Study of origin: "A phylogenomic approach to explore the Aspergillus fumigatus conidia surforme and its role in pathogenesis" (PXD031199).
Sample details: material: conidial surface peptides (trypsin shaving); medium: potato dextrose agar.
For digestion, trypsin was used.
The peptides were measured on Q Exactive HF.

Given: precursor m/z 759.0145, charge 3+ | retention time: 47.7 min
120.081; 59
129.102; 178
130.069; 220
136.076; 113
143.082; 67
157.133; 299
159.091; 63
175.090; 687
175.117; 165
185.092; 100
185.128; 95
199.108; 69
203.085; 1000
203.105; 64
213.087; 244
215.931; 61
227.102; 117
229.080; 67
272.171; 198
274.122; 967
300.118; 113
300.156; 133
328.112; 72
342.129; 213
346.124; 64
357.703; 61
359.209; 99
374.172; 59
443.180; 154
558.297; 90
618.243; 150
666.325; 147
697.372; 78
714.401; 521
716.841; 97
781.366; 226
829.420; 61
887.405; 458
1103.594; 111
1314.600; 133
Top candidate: MAAIDPDETPEFEDGQTRPR
Confidence: 99%
Formula: C95H147N27O36S | Error: -0.3 ppm | Order not fixed by the main ion series: M1-A2, I4-D5, P6-D7, P10-E13, G15-R18
Annotation:
| m/z | ion |
|---|---|
| 120.08 | F immonium |
| 143.08 | internal AA |
| 157.13 | internal AI-CO |
| 175.09 | a2 |
| 175.12 | y1 |
| 185.09 | internal DP-CO |
| 185.13 | internal AI |
| 199.11 | internal TP |
| 203.09 | b2 |
| 213.09 | internal DP |
| 227.10 | internal PE |
| 272.17 | y2 |
| 274.12 | b3 |
| 300.16 | internal AID |
| 328.11 | internal DPD |
| 342.13 | internal PDE |
| 346.12 | internal DET |
| 357.70 | y6++ |
| 374.17 | internal PEF |
| 443.18 | internal PDET |
| 618.24 | internal PEFED |
| 666.33 | y11++ |
| 697.37 | y6-NH3 |
| 714.40 | y6 |
| 716.84 | y12++ |
| 781.37 | y13++ |
| 829.42 | y7 |
| 887.41 | y15++ |
| 1314.60 | y11-NH3 |